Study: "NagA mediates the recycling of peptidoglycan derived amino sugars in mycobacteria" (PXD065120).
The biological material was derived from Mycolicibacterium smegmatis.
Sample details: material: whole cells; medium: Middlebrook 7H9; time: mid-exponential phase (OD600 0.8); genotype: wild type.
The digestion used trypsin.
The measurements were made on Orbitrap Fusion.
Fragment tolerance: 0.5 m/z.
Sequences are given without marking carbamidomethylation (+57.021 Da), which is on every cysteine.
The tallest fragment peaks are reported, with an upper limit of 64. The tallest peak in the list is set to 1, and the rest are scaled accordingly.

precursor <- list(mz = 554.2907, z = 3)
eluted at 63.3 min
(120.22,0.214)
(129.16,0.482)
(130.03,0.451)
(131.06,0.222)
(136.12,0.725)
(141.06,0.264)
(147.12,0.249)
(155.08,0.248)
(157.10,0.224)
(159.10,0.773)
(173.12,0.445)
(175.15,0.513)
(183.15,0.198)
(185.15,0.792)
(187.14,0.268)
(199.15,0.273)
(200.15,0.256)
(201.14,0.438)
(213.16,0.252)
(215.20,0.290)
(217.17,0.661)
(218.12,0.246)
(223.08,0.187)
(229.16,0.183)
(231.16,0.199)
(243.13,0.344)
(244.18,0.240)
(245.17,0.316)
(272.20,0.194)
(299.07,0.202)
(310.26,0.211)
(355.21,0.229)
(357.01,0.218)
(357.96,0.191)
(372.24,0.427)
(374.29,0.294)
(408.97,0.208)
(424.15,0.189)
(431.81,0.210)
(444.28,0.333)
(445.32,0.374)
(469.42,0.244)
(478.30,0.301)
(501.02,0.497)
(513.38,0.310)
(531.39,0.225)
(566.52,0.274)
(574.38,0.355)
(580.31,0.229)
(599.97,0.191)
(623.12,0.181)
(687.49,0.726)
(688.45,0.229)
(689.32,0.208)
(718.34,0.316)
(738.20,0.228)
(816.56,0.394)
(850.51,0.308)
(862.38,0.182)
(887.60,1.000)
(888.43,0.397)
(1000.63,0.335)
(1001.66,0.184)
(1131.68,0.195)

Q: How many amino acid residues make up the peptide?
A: Number of residues: 15.

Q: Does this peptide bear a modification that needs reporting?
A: No, nothing to report.

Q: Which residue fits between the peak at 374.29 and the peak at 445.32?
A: The two peaks differ by 71.03; this matches alanine (A), residue mass 71.04.

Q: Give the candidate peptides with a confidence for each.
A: ASEELMIAEIEAAKR
Reliability: almost certain

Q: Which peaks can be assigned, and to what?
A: 141.06 [b2-H2O]; 157.10 [y1-H2O]; 159.10 [b2]; 175.15 [y1]; 374.29 [y3]; 408.97 [y7++]; 444.28 [y8++]; 445.32 [y4]; 501.02 [y9++]; 566.52 [y10++]; 574.38 [y5]; 599.97 [b11-H2O++]; 623.12 [y11++]; 687.49 [y6]; 688.45 [y6 isotope]; 816.56 [y7]; 887.60 [y8]; 888.43 [y8 isotope]; 1000.63 [y9]; 1001.66 [y9 isotope]; 1131.68 [y10]

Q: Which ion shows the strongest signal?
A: The ion at m/z 887.60 is y8, corresponding to the last 8 residues (AEIEAAKR), charge 1+.

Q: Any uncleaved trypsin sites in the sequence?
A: 1, on the C-terminal side of K14.

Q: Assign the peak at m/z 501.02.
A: Identity of m/z 501.02: y9++ - the last 9 residues (IAEIEAAKR), charge 2+.

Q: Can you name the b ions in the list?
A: b2.